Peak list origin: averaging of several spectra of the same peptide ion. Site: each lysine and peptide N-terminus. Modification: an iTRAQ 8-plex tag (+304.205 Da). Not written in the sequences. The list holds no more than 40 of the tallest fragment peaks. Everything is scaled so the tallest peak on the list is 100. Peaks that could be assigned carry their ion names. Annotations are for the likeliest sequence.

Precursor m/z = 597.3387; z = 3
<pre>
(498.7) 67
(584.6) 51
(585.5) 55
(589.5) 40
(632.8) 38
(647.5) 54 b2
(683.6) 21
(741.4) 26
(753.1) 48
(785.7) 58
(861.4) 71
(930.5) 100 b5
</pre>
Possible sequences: {"WRPSVPFAEQLR": "60%"}

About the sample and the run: In terms of species, the sample is from Arabidopsis thaliana. How were the ions fragmented? By CID. Low-resolution MS/MS; allow 0.5 m/z on fragment masses.